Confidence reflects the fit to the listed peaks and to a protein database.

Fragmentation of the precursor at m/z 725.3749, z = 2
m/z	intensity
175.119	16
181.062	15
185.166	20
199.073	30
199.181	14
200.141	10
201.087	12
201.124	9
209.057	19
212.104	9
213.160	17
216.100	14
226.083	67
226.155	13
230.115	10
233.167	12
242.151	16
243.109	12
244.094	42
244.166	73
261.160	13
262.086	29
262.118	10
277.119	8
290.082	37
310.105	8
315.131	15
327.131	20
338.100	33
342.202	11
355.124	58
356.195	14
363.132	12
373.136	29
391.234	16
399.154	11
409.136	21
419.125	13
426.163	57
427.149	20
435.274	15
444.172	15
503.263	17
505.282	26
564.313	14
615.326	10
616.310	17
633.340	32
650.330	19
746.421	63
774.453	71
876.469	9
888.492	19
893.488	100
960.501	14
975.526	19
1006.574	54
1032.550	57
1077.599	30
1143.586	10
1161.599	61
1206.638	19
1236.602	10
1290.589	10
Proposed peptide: ENEALFLQNFPK
Match probability: 99%
Modified residues: none
Precursor mass error: +3.6 ppm
Explained intensity: 54%
Backbone bonds with an ion: 9 of 11
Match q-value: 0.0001
Peak labels:
mz,ion
201.087,int EA
216.100,a2
226.083,b2-H2O
226.155,y2-H2O
233.167,int LF-CO
242.151,int LQ
243.109,int QN
244.094,b2
244.166,y2
261.160,int LF
262.118,int NF
315.131,int NEA
355.124,b3-H2O
356.195,int LQN
373.136,b3
391.234,y3
426.163,b4-H2O
427.149,b4-NH3
444.172,b4
503.263,int FLQN
505.282,y4
616.310,y5-NH3
633.340,y5
746.421,y6
876.469,y7-NH3
893.488,y7
1006.574,y8
1077.599,y9
Probable second peptide in the scan: C[Carbamidomethyl]EEGSNPLEFLR (2+, m/z 725.84): y1 175.119, b2 290.082, b3 419.125, y3 435.274, y4 564.313, y6 774.453, y7 888.492, y8 975.526, y9 1032.550, y10 1161.599

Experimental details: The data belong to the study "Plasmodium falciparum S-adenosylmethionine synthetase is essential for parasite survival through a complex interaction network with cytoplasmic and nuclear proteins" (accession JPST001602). Conditions of this sample: organism: Plasmodium falciparum; strain: NF54; extract: streptavidin pull-down of biotinylated proteins; method: nanoLC-MS/MS Orbitrap Exploris 480 DDA positive mode. Proteolytic enzyme: trypsin. The spectra were recorded with HCD fragmentation.